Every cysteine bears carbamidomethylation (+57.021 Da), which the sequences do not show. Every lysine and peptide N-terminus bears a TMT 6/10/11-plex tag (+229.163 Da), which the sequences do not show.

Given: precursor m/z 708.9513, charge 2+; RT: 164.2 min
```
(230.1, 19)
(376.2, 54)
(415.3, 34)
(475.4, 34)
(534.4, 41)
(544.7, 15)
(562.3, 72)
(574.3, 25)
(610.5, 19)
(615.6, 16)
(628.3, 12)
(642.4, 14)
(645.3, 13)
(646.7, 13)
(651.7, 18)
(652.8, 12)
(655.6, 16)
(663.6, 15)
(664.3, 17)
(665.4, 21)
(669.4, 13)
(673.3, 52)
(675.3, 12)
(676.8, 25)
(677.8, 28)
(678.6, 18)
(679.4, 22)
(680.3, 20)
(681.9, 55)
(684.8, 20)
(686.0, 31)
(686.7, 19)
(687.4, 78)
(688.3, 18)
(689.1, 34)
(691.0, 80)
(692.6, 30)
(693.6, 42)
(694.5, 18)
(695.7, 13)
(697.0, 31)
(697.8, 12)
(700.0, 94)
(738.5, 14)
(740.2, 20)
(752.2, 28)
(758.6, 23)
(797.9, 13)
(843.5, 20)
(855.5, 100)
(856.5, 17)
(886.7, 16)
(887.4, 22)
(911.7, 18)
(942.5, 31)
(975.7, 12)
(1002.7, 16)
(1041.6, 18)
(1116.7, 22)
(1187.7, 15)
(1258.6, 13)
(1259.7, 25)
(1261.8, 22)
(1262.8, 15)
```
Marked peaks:
- y1, 376.2
- b2, 415.3
- y2, 475.4
- a3, 534.4
- b3, 562.3
- y3, 574.3
- b4-NH3, 642.4
- y4, 687.4
- y4 isotope, 688.3
- precursor-H2O++, 700.0
- y5, 758.6
- b6, 843.5
- y6, 855.5
- y6 isotope, 856.5
- b7, 942.5
- y7, 1002.7
- b8, 1041.6
- y8, 1116.7
Leading candidate: ANFPALVVK
Confidence: 0.99
Mods: only the fixed ones | Monoisotopic mass: 1415.8906 Da | Mass error: -1.8 ppm | Share of listed intensity explained: 41% | Cleavages seen: 8 of 8 | Protein's organism: Mus musculus | Specificity: one end was not made by the enzyme

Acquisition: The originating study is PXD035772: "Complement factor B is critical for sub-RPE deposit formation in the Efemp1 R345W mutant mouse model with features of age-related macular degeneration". The sample analysed here came from Mus musculus. The digestion used trypsin. The instrument was Orbitrap Fusion Lumos, and the fragmentation method was CID. Fragment masses are of low resolution, good to about 0.5 m/z.